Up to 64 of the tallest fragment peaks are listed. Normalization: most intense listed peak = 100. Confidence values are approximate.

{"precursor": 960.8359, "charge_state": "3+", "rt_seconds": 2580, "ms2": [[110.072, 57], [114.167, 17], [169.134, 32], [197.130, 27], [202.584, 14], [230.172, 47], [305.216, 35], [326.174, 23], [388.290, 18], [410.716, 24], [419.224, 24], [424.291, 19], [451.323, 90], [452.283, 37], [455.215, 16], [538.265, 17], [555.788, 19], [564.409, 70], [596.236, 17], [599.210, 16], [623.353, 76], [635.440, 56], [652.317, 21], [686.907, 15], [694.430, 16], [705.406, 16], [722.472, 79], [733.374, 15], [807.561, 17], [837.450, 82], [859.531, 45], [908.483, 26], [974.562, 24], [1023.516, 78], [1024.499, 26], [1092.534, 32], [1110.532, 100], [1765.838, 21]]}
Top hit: (tmtpro)-FGNVDADSPVEETIQDHSALK(tmtpro) [0.99]
Mods: a TMTpro tag on the N-terminus and a TMTpro tag on K21; Calculated monoisotopic mass: 2879.4798 Da; Intensity explained: 74%; Bonds covered: 12 of 20; Protein: DmX-like protein 2 (Dmxl2, Q8BPN8); Neutral mass: 2879.486 Da; Residues the ladder does not order: G2-N3, V4-D5, P9-Q15
Identified fragments: 1110.532 = b8; 451.323 = y1; 837.450 = b5; 722.472 = y4; 1023.516 = b7; 623.353 = b3; 564.409 = y2; 110.072 = H immonium; 635.440 = y3; 859.531 = y5; 452.283 = b1; 305.216 = intact tag; 169.134 = internal PV-CO; 1092.534 = b8-H2O; 197.130 = internal PV; 908.483 = b6; 974.562 = y6; 326.174 = internal PVE; 424.291 = a1; 455.215 = internal PVEE

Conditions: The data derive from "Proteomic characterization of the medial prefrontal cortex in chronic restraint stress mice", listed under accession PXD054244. The sample was obtained from Mus musculus. Recorded for this sample: material: medial prefrontal cortex. Digestion enzyme: trypsin. For these measurements the instrument was Orbitrap Fusion Lumos.